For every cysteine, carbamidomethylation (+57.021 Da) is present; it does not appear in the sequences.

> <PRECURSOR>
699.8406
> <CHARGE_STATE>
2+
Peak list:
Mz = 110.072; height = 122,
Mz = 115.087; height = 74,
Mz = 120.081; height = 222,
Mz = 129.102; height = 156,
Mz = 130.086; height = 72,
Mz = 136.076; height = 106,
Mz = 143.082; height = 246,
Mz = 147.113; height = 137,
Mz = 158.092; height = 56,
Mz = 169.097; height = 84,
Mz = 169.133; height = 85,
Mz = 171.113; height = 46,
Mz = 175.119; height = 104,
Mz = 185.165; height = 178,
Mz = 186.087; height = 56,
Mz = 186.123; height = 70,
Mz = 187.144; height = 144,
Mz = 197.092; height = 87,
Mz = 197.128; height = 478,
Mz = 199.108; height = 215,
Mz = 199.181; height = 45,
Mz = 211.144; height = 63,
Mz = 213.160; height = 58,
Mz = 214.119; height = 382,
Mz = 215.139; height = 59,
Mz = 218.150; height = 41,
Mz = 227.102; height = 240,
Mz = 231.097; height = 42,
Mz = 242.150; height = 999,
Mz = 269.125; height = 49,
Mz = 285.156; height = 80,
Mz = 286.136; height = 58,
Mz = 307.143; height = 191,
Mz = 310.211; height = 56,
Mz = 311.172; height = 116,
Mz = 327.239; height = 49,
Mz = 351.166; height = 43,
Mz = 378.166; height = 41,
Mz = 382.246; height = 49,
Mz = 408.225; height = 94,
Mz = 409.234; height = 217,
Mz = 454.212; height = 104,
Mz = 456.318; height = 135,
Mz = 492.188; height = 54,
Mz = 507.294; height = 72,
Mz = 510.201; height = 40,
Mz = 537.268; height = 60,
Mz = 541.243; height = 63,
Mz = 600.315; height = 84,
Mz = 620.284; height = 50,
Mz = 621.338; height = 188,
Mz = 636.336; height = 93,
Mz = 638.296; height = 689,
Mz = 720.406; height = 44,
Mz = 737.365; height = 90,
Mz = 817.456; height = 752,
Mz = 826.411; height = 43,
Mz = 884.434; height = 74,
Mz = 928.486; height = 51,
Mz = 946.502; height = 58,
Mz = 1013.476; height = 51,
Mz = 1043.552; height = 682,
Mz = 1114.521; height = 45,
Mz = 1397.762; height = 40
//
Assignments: imm. H at 110.072, y1-H2O at 129.102, y1-NH3 at 130.086, y1 at 147.113, b5-H2O at 620.284, b5 at 638.296, y10 at 1114.521
Sequence: QRHESTLGMDPK
Assignment confidence: 50%
Competing matches: VPLM(ox)DNSINNHK at M+1 5%
Precursor neutral mass: 1397.667 Da

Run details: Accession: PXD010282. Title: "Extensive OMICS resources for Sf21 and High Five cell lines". Species listed for the study: Spodoptera frugiperda and Trichoplusia ni. Cell pellets lysed by sonication in RapiGest, reduced/alkylated, TCA precipitated, LysC/trypsin digested, HLB desalted, offline high-pH RP fractionation into 10 pooled fractions; nanoLC-MS/MS DDA HCD on Orbitrap Fusion Lumos. Sample details: strain: Sf21; material: cells; extract: tryptic peptides, high pH reversed-phase prefractionated; method: MaxQuant Andromeda peak list, HCD FTMS. The proteins underwent trypsin digestion. These are deconvoluted peaks, so an ion of higher charge, the precursor included, can appear at its 1+ m/z.